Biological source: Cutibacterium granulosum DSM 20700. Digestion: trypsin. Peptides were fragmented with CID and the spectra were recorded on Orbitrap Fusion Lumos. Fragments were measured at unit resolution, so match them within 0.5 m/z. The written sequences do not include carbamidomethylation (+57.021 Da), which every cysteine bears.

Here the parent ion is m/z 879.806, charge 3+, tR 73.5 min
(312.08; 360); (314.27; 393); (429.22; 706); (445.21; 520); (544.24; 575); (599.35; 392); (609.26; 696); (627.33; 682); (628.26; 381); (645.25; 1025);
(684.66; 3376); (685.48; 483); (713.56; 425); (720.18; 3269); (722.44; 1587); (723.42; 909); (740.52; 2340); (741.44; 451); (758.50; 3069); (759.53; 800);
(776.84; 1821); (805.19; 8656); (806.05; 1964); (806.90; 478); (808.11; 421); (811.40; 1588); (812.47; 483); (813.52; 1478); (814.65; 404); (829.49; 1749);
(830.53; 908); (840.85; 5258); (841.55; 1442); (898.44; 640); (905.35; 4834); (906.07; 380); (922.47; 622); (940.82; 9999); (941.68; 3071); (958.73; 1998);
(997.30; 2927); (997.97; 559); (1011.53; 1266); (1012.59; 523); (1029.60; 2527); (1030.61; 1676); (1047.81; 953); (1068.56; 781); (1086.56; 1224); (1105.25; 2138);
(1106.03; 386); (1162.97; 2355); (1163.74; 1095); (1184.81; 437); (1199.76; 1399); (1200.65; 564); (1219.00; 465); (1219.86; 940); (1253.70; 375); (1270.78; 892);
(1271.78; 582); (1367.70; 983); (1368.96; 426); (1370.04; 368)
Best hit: SLLDDTLAEAGLAPGSVTILTSHEVK (0.99)
Chemical formula: C115H193N29O41
Calculated monoisotopic mass: 2636.3909 Da
Matched intensity: 77%
Residues whose order the peaks leave open: S1-L3, A13-P14, G15-I19, L20-T21, S22-K26
Peak identities: 314.27 -> b(3), 429.22 -> b(4), 544.24 -> b(5), 599.35 -> y(5), 645.25 -> b(6), 684.66 -> y(13)^2+ or b(14)^2+, 720.18 -> y(14)^2+, 740.52 -> b(7)-18, 741.44 -> b(7)-18 isotope, 758.50 -> b(7), 759.53 -> b(7) isotope, 776.84 -> y(15)^2+, 805.19 -> y(16)^2+, 811.40 -> b(8)-18, 812.47 -> b(8)-18 isotope, 813.52 -> y(7), 814.65 -> y(7) isotope, 829.49 -> b(8), 830.53 -> b(8) isotope, 840.85 -> y(17)^2+, 905.35 -> y(18)^2+, 940.82 -> y(19)^2+, 997.30 -> y(20)^2+, 1011.53 -> b(10)-18, 1012.59 -> b(10)-18 isotope, 1029.60 -> b(10), 1030.61 -> b(10) isotope, 1047.81 -> y(21)^2+, 1068.56 -> b(11)-18, 1086.56 -> b(11), 1105.25 -> y(22)^2+, 1162.97 -> y(23)^2+, 1199.76 -> b(12), 1200.65 -> b(12) isotope, 1253.70 -> y(12)-17, 1270.78 -> y(12), 1271.78 -> y(12) isotope, 1367.70 -> b(14) or y(13)